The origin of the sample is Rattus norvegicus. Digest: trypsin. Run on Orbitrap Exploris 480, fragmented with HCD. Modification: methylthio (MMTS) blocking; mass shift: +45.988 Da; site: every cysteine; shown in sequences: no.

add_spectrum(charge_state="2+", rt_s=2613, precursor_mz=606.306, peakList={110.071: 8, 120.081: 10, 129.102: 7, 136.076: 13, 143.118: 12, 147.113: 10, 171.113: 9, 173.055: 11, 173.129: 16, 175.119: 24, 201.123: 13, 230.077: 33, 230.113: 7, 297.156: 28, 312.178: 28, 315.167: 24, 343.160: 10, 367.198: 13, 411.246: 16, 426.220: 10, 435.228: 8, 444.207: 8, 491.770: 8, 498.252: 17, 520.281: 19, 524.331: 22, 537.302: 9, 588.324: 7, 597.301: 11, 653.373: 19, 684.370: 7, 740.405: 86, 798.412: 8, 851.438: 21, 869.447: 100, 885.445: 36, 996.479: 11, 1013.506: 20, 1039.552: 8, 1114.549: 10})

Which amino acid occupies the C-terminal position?
Arginine (R)

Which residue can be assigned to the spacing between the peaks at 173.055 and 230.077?
gap=57.022; residue=glycine (G); residue mass=57.021

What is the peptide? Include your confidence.
GDGLESELVHR (prob. 0.99)

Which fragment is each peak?
imm. H = 110.071; internal-GL-CO = 143.118; internal-GL = 171.113; b2 = 173.055; y1 = 175.119; b3 = 230.077; y2 = 312.178; a4 = 315.167; b4 = 343.160; y3 = 411.246; y7-H2O++ = 426.220; y7++ = 435.228; y8++ = 491.770; y9++ = 520.281; y4 = 524.331; precursor-H2O++ = 597.301; y5 = 653.373; y6 = 740.405; y7-H2O = 851.438; y7 = 869.447; y9 = 1039.552

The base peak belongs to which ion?
The signal at m/z 869.447 is annotated y7: the last 7 residues (ESELVHR), charge 1+.